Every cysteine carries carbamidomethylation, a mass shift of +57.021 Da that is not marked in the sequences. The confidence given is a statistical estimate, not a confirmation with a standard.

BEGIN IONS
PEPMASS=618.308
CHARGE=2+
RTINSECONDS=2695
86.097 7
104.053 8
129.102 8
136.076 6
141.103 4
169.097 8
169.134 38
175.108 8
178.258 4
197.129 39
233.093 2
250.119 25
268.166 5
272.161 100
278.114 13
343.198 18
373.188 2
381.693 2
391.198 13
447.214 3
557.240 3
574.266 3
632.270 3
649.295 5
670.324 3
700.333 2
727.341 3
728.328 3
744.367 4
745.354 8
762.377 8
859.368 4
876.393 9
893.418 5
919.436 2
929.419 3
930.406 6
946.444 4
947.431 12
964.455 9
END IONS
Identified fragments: 175.11 [y2+], 272.16 [y3+], 343.20 [y4+], 278.11 [b2+], 391.20 [b3+], 649.30 [b6+], 762.38 [b7+], 893.42 [b8+], 964.46 [b9+], 373.19 [b3-H2O+], 632.27 [b6-NH3+], 744.37 [b7-H2O+], 745.35 [b7-NH3+], 876.39 [b8-NH3+], 946.44 [b9-H2O+], 947.43 [b9-NH3+], 250.12 [a2+], 141.10 [int AP-CO], 169.10 [int AP], 169.13 [int PV-CO], 197.13 [int PV], 268.17 [int APV], 86.10 [immonium L/I], 104.05 [immonium M], 136.08 [immonium Y]
Call: NYLGNSLMAPVG
Chance of being right: 99%
Formula: C54H86N14O17S; Intensity explained: 87%; Species: Homo sapiens

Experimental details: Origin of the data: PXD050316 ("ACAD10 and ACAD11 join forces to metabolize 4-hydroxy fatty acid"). Organism(s): Homo sapiens. Experimental condition: material: cell lysate affinity pull-down; extract: anti-HA pull-down. Digested with Glu-C. The peptide ions were fragmented by HCD; the mass spectrometer was Orbitrap Fusion Lumos.